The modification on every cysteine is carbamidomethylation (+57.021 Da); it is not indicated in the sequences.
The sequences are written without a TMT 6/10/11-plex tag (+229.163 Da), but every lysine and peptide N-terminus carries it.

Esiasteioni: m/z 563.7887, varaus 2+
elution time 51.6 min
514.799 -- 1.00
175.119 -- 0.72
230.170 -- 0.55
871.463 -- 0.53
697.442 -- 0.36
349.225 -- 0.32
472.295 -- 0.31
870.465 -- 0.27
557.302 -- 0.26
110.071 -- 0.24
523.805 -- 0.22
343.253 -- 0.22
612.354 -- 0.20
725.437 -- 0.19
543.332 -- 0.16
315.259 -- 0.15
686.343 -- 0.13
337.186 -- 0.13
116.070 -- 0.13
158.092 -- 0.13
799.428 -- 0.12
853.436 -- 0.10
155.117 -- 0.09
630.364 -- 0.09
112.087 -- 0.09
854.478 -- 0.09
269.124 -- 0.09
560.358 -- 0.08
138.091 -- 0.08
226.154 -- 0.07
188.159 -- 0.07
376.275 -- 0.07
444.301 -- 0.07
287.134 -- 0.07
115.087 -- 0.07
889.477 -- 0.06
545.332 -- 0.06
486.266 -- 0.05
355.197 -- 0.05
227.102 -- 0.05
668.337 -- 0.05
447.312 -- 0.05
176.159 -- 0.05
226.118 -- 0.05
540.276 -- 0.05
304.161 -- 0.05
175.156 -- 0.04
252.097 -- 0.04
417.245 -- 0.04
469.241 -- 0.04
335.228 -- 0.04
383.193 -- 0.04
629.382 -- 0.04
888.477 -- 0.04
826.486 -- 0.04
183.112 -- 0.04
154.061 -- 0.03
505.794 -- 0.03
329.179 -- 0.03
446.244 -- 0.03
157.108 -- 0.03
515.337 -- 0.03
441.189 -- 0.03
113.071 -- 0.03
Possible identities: {"LEAS[Phospho]IER": 0.50, "IEAS[Phospho]LER": 0.50}
The I/L forms fit the peaks equally well.
Fragment matches (best match): 112.087 imm R-NH3 | 157.108 y1-H2O | 158.092 y1-NH3 | 175.119 y1 | 230.170 cleaved tag | 287.134 y2-NH3 | 304.161 y2 | 315.259 a1 | 343.253 b1 | 417.245 y3 | 444.301 a2 | 472.295 b2 | 486.266 y4-H3PO4 | 514.799 precursor-H3PO4(2+) | 515.337 a3 | 543.332 b3 | 557.302 y5-H3PO4 | 612.354 b4-H3PO4 | 686.343 y6-H3PO4 | 725.437 b5-H3PO4 | 854.478 b6-H3PO4

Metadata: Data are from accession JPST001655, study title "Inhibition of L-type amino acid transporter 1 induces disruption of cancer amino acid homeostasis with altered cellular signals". Sample species: Homo sapiens. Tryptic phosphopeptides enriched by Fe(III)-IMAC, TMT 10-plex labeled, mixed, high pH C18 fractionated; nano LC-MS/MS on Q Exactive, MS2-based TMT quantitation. Sample conditions: material: biliary tract cancer cells; strain: KKU-100; time: 30 min; extract: Fe(III)-IMAC phosphopeptide enrichment. Protease: trypsin. Source instrument: Q Exactive.